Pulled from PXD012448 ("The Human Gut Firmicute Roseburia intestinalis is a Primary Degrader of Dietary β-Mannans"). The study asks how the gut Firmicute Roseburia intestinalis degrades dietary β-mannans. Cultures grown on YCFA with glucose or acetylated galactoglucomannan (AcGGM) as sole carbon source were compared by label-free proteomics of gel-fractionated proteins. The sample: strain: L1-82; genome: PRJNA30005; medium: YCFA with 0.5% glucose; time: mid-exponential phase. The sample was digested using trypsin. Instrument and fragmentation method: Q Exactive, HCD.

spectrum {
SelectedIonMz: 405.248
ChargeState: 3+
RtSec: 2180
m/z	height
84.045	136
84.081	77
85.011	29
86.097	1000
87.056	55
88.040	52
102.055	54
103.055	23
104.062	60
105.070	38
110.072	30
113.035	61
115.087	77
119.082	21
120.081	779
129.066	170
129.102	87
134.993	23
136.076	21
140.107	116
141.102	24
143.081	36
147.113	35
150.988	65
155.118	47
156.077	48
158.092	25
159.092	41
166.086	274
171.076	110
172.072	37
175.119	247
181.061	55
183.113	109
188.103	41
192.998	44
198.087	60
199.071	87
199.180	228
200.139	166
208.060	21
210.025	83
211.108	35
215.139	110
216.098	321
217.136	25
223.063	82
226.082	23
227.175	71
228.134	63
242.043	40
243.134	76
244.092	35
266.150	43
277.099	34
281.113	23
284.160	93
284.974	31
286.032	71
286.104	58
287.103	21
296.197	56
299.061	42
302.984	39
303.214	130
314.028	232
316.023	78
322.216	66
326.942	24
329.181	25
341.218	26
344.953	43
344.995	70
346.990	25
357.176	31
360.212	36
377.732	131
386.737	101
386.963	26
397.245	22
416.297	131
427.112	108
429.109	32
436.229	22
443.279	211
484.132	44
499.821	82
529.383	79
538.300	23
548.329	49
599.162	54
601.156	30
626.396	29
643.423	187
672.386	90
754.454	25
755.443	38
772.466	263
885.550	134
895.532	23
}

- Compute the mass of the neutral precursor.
  1212.722 Da, where the mass equals 3 times (m/z − 1.00728).

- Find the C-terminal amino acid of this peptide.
  R, that is, arginine.

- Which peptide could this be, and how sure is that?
  TNILENLLKR, confident

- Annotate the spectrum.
  175.119 y1
303.214 y2
416.297 y3
529.383 y4
643.423 y5
322.216 y5^2
772.466 y6
386.737 y6^2
885.550 y7
443.279 y7^2
499.821 y8^2
216.098 b2
329.181 b3
158.092 y1-NH3
200.139 y3-NH3^2
626.396 y5-NH3
754.454 y6-H2O
755.443 y6-NH3
377.732 y6-H2O^2
548.329 y9-NH3^2
198.087 b2-H2O
199.071 b2-NH3
188.103 a2
199.180 internal IL-CO
215.139 internal LE-CO
226.082 internal EN-H2O
227.175 internal IL
228.134 internal NI
243.134 internal LE
244.092 internal EN
341.218 internal NIL
357.176 internal LEN
84.045 imm. E-H2O
84.081 imm. K-NH3
86.097 imm. L/I
87.056 imm. N
102.055 imm. E

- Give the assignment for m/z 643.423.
  What appears at m/z 643.423 is y5, namely the last 5 residues (NLLKR), charge 1+.

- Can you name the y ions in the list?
  y1, y2, y3, y4, y5, y6, y7 and y8.

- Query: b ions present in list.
  b2 and b3.